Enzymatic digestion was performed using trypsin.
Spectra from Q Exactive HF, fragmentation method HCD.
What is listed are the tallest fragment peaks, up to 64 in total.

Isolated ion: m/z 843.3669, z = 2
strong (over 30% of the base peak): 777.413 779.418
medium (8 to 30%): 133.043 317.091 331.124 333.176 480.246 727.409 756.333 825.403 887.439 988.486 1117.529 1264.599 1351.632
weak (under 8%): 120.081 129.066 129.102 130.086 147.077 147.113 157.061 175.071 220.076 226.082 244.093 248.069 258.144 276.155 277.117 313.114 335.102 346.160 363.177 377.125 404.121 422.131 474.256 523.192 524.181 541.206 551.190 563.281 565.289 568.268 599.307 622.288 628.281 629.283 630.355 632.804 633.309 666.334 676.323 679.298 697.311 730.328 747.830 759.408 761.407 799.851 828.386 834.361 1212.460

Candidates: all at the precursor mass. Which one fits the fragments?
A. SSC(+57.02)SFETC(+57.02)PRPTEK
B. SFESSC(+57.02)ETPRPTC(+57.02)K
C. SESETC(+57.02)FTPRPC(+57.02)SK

Answer: A
Match counts for b and y ions: 17 for A, 3 for B and 2 for C.

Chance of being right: 99%
Fragment matches:
mz,ion
120.081,imm(F)
129.102,y1-H2O+
130.086,y1-NH3+
133.043,imm(C(cam))
147.077,a2+
147.113,y1+
157.061,b2-H2O+
175.071,b2+
258.144,y2-H2O+
276.155,y2+
317.091,b3-H2O+
335.102,b3+
404.121,b4-H2O+
422.131,b4+
474.256,y4+
524.181,int. C(+57.02)SFE
551.190,b5-H2O+
630.355,y5+
632.804,y10++
676.323,y11++
727.409,y6+
756.333,y12++
799.851,y13++
834.361,parent-H2O++
887.439,y7+
988.486,y8+
1117.529,y9+
1264.599,y10+
1351.632,y11+